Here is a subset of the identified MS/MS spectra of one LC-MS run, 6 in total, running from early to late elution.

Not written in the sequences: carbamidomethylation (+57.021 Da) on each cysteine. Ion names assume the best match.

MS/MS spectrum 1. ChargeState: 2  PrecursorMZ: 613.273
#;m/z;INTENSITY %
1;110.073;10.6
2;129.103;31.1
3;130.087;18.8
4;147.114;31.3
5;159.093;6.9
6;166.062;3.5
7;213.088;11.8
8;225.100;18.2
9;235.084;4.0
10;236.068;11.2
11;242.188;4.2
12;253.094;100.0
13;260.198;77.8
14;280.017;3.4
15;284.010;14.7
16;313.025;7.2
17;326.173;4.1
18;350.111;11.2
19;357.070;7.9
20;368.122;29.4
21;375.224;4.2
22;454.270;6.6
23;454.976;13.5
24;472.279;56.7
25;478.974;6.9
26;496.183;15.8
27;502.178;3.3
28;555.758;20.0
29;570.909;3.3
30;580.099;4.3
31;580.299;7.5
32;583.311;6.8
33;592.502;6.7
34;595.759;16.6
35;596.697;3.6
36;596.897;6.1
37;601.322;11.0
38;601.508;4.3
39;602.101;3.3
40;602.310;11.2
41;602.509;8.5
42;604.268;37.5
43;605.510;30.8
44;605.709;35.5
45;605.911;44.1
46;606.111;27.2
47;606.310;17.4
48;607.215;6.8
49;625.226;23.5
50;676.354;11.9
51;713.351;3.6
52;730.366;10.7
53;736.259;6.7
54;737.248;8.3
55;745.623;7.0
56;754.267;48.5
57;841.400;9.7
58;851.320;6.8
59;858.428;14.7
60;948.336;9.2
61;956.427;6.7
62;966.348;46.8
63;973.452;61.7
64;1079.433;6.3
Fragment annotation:
253.094,b2
260.198,y2
973.452,y8
472.279,y4
754.267,b6
966.348,b8
604.268,parent-H2O^2
147.114,y1
129.103,y1-H2O
368.122,b3
625.226,b5
555.758,y9^2
130.087,y1-NH3
225.100,a2
496.183,b4
858.428,y7
213.088,internal-PD
350.111,b3-H2O
601.322,y5
730.366,y6
110.073,Imm-H
841.400,y7-NH3
948.336,b8-H2O
737.248,b6-NH3
583.311,y5-H2O
851.320,b7
607.215,b5-H2O
956.427,y8-NH3
736.259,b6-H2O
454.270,y4-H2O
1079.433,b9
375.224,y3
242.188,y2-H2O
326.173,internal-PDL
235.084,b2-H2O
502.178,internal-DQEE
Proposed peptide: DHDQEEPDLK
Chance of being right: 0.99
Species: Homo sapiens

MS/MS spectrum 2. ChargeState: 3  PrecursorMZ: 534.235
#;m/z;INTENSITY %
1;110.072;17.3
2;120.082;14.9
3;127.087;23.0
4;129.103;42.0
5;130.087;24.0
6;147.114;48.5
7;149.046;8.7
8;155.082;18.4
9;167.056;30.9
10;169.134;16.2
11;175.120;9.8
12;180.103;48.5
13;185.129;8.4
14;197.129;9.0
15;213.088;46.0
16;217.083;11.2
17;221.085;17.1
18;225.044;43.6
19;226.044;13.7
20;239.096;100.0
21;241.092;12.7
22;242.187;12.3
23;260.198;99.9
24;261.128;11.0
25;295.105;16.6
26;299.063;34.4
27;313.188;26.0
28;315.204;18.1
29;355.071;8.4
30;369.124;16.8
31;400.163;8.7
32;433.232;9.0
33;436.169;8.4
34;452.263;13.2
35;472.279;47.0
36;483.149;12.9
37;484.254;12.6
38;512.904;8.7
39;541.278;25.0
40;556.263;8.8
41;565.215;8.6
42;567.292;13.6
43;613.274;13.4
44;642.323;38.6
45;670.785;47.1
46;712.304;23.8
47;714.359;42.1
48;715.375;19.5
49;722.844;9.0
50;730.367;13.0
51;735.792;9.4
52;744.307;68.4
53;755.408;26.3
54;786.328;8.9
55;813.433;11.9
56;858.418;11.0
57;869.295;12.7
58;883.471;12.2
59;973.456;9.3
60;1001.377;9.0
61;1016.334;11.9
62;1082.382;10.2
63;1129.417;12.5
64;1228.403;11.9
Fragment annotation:
260.198,y2
744.307,y12^2
147.114,y1
670.785,y11^2
472.279,y4
129.103,y1-H2O
130.087,y1-NH3
712.304,y12-CH4SO^2
110.072,Imm-H
613.274,y10^2
730.367,y6
483.149,internal-DDHD
1129.417,b9
242.187,y2-H2O
858.418,y7
261.128,b2
735.792,y12-NH3^2
973.456,y8
197.129,b2-CH4SO
512.904,parent-CH4SO^3
565.215,b9^2
436.169,b7^2
Proposed peptide: LM[Oxidation]DDHDQEEPDLK
Chance of being right: 0.99
Species: Homo sapiens
Likely also present: GPSEETGGAVFDHPAK, charge 3, m/z 533.59; its peaks: b2 155.082, y3 315.204, y4 452.263, y5 567.292, y6 714.359, b9 786.328, y7 813.433

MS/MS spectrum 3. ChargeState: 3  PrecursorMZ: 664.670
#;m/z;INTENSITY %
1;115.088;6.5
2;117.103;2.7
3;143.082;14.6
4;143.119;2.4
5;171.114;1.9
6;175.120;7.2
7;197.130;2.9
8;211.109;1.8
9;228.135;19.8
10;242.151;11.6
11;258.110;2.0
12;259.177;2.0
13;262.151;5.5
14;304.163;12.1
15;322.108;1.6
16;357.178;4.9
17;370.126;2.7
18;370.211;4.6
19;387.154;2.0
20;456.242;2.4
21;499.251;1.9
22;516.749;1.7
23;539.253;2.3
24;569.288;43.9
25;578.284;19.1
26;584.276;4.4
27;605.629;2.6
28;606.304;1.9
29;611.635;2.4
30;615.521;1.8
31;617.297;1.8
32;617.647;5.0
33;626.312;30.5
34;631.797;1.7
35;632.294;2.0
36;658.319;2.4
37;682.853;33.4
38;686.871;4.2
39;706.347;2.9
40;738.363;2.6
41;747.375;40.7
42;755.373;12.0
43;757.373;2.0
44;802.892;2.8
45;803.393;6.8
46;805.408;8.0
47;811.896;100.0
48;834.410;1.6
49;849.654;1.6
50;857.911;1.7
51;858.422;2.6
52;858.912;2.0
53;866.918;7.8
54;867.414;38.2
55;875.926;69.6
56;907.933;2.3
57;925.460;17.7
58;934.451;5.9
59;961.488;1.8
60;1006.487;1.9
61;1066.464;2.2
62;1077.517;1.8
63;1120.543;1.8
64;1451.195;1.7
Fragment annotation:
811.896,y14^2
875.926,y15^2
569.288,y10^2
747.375,y13^2
867.414,y15-NH3^2
682.853,y12^2
626.312,y11^2
228.135,internal-VQ
925.460,y16^2
143.082,b2
304.163,y2
755.373,y7
242.151,b3
866.918,y15-H2O^2
175.120,y1
115.088,a2
357.178,internal-VQE
370.211,b4
802.892,y14-H2O^2
738.363,y13-H2O^2
456.242,y8^2
658.319,y6
143.119,internal-AV-CO
387.154,internal-QEE
258.110,internal-QE
171.114,internal-AV
499.251,b5
1120.543,y10-NH3
Proposed peptide: AAVQEELNPERPPGAEER
Chance of being right: 0.99
Species: Homo sapiens

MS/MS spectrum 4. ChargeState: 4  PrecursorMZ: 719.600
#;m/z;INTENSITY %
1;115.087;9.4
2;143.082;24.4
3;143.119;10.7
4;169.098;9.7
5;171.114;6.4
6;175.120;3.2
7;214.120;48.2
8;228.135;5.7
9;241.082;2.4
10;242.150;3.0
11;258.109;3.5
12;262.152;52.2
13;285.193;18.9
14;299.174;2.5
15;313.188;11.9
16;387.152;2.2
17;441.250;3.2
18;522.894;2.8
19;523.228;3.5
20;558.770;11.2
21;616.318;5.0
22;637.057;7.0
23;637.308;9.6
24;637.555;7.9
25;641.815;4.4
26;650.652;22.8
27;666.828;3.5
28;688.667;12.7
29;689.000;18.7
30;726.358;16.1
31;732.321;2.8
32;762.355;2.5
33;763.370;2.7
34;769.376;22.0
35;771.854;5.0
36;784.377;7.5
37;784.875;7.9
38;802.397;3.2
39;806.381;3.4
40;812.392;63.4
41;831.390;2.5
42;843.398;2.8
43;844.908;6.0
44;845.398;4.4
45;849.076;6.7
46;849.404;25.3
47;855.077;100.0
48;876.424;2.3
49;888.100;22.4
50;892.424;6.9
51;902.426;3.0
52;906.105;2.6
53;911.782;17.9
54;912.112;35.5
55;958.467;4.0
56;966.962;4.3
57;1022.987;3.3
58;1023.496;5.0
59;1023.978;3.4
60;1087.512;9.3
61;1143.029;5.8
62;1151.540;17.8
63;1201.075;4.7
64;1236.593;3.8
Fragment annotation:
855.077,y22^3
812.392,y21^3
262.152,y2
214.120,b3
912.112,y24^3 iso1
143.082,b2
650.652,y17^3
888.100,y23^3
769.376,y20^3
285.193,a4
689.000,y18^3 iso1
911.782,y24^3
726.358,y19^3
688.667,y18^3
313.188,b4
558.770,y9^2
143.119,internal-AV-CO
115.087,a2
784.875,y14^2 iso1
784.377,y14^2
171.114,internal-AV
228.135,internal-VQ
966.962,y17-NH3^2
258.109,internal-QE
1023.978,y18-NH3^2
175.120,y1
441.250,b5
242.150,internal-AAV
732.321,y6
831.390,y7
299.174,internal-AVQ
387.152,internal-QEE
Proposed peptide: AAAVQEELNPERPPGAEERVPEEDSR
Chance of being right: 0.90
Species: Homo sapiens

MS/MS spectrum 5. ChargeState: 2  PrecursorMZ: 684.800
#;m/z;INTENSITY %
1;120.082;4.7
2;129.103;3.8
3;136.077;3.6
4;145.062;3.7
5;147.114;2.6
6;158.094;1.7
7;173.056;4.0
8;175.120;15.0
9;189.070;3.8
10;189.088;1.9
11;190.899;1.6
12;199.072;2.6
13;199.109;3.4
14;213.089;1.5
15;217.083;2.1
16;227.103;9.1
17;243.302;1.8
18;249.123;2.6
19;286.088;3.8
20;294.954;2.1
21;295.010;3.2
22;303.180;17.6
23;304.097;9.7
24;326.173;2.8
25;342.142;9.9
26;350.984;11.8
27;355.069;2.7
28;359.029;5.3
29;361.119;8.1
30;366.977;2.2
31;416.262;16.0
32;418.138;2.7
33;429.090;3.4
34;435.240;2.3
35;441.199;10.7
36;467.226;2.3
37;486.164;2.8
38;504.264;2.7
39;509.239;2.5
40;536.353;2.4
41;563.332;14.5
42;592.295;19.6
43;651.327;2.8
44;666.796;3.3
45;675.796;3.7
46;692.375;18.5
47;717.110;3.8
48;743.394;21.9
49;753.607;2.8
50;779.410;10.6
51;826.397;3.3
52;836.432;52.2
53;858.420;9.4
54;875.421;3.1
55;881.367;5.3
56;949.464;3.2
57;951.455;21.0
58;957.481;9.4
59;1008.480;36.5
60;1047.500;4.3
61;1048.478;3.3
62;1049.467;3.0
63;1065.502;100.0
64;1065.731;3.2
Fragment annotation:
1065.502,y10
836.432,y7
1008.480,y9
951.455,y8
692.375,y5
303.180,y2
416.262,y3
175.120,y1
563.332,y4
779.410,y6
304.097,b3
361.119,b4
120.082,Imm-F
1047.500,y10-H2O
173.056,b2
286.088,b3-H2O
189.070,internal-GM
145.062,a2
675.796,parent-H2O^2
1048.478,y10-NH3
418.138,b5
199.072,internal-SE-H2O
467.226,y8-H2O^2
217.083,internal-SE
189.088,internal-SE-CO
158.094,y1-NH3
Proposed peptide: DGMGGDGSEFLQR
Chance of being right: 0.99
Species: Homo sapiens

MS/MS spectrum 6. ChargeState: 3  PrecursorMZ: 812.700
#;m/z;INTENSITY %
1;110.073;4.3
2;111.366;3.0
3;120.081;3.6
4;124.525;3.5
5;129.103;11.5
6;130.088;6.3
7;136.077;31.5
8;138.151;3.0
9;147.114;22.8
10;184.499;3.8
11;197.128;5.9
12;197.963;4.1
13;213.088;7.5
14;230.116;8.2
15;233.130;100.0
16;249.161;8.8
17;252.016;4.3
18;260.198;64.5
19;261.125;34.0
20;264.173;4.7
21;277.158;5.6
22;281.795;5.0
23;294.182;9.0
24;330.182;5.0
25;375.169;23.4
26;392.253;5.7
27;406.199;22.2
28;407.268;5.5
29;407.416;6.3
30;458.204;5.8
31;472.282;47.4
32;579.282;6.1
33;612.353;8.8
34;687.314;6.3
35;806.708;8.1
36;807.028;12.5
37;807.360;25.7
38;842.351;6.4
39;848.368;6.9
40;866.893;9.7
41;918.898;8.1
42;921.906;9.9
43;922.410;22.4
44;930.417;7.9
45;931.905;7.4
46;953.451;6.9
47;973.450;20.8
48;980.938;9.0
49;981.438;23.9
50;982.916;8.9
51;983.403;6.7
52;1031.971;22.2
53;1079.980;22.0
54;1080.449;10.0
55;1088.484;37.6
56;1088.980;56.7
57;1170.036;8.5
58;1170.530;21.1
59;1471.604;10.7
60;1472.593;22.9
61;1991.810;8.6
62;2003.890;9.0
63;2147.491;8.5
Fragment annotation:
233.130,a2
260.198,y2
1088.980,y18^2 iso1
472.282,y4
1088.484,y18^2
261.125,b2
136.077,Imm-Y
807.360,parent-NH3^3 iso1
375.169,b3
147.114,y1
1079.980,y18-NH3^2
973.450,y8
807.028,parent-NH3^3
129.103,y1-H2O
1471.604,y12
1080.449,b18-NH3^2
921.906,y15-NH3^2
980.938,y16^2
982.916,b16^2
230.116,internal-TQ
930.417,y15^2
213.088,internal-PD
687.314,b6-H2O
130.088,y1-NH3
458.204,b4-H2O
110.073,Imm-H
120.081,Imm-F
Proposed peptide: PYNTTQFLMDDHDQEEPDLK
Chance of being right: 0.90
Species: Homo sapiens

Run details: The sample derives from Homo sapiens. Method used for fragmentation: HCD.